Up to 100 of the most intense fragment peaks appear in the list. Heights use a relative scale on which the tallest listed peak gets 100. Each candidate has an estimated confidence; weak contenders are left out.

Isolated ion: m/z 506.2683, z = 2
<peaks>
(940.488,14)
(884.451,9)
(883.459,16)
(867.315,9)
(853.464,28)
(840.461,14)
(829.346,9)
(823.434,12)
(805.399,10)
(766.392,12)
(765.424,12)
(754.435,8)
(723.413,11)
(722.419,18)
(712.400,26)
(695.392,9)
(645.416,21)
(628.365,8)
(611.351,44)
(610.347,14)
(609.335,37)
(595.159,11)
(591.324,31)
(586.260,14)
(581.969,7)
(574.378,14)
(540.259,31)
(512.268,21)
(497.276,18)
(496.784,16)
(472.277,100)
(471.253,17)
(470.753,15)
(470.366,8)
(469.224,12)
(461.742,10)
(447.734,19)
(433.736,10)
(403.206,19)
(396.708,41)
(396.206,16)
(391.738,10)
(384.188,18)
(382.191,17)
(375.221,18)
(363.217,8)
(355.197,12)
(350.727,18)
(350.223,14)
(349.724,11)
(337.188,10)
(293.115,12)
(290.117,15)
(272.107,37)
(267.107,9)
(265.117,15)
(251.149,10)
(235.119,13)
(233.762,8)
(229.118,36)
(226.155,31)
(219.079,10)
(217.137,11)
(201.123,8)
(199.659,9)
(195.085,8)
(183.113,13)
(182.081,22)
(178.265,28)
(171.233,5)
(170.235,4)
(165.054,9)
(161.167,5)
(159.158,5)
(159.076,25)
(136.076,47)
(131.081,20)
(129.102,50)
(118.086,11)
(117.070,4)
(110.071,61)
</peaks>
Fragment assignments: immonium H = 110.071, y1+ = 118.086, a2+ = 131.081, b2+ = 159.076, y2-H2O+ = 229.118, b3-H2O+ = 272.107, b3+ = 290.117, int(PKE-H2O) = 337.188, int(PKE) = 355.197, y3+ = 375.221, int(MIH) = 382.191, b4+ = 403.206, b8++ = 447.734, y8-H2O++ = 461.742, int(SMIH) = 469.224, y8++ = 470.753, y8++ isotope = 471.253, y4+ = 472.277, a5+ = 512.268, b5+ = 540.259, y5-H2O+ = 591.324, y5+ = 609.335, y6+ = 722.419, y7+ = 853.464, y8+ = 940.488
ID: ASMIHPKEV
Confidence in the match: 99%
Could also be: none
Precursor error: +0.1 ppm; Share of listed intensity explained: 44%; Cleavages seen: 7 of 8; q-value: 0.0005; From protein: CCR4-NOT transcription complex subunit 10 (CNOT10, Q9H9A5); Measured neutral mass: 1010.522 Da; Residues the ladder does not order: K7-E8

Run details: The material is from Homo sapiens. The sample: clinical group: acute myeloid leukemia; extract: HLA-bound peptides (immunoprecipitation). The experiment did not involve protease digestion of the sample. Tandem mass spectra were obtained by HCD.